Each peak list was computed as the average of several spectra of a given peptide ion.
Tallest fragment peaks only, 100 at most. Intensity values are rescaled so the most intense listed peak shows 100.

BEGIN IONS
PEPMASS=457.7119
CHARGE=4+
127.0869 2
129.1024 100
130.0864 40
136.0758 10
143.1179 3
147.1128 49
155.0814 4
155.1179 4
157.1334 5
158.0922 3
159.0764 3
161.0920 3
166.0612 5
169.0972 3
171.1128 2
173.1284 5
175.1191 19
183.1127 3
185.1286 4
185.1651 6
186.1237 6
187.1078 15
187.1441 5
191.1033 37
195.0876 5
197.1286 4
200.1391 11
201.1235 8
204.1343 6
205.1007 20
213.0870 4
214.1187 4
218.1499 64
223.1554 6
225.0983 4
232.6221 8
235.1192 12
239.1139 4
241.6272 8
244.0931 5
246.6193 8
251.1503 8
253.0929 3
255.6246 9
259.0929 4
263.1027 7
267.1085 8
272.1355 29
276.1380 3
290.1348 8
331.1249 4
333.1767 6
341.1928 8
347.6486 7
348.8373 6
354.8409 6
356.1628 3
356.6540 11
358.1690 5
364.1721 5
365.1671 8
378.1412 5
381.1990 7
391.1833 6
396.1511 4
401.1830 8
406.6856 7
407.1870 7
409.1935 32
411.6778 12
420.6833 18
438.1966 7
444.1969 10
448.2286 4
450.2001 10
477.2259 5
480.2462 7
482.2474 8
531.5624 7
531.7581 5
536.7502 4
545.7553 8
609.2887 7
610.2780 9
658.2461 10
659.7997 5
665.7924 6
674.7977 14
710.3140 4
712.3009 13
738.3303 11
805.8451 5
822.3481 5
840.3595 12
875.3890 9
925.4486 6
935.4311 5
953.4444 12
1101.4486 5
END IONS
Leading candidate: RDHTSDQLHEEFDAK [very strong, 99%]
Theoretical neutral mass: 1826.8184 Da | Explained intensity: 69% | Protein: Lysine--tRNA ligase, heat inducible (lysU, P0A8N5) | Position in protein: 42-56
Fragment assignments:
  129.1024 y1-H2O
  130.0864 y1-NH3
  147.1128 y1
  200.1391 y2-H2O
  201.1235 y2-NH3
  205.1007 b3^2+
  218.1499 y2
  223.1554 LH-CO internal
  225.0983 DH-CO internal
  239.1139 HT internal
  244.0931 DQ internal
  246.6193 b4-H2O^2+
  251.1503 LH internal
  253.0929 DH internal
  255.6246 b4^2+
  259.0929 EE internal
  263.1027 FD internal
  267.1085 HE internal
  272.1355 b2
  290.1348 b5-H2O^2+
  331.1249 SDQ internal
  333.1767 y3
  347.6486 b6-H2O^2+
  356.6540 b6^2+
  364.1721 b9^3+
  378.1412 HEE-H2O internal
  381.1990 a3
  391.1833 b3-H2O
  396.1511 HEE internal
  407.1870 b10^3+
  409.1935 b3
  411.6778 b7-H2O^2+
  420.6833 b7^2+
  438.1966 y7^2+
  450.2001 b11^3+
  477.2259 b8^2+
  480.2462 y4
  536.7502 b9-H2O^2+
  545.7553 b9^2+
  609.2887 y5
  610.2780 b10^2+
  659.7997 y11^2+
  665.7924 b11-H2O^2+
  674.7977 b11^2+
  712.3009 b6
  738.3303 y6
  805.8451 b13^2+
  822.3481 b7-H2O
  840.3595 b7
  875.3890 y7
  925.4486 a8
  935.4311 b8-H2O
  953.4444 b8

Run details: Source species: Escherichia coli. The fragmentation method was HCD.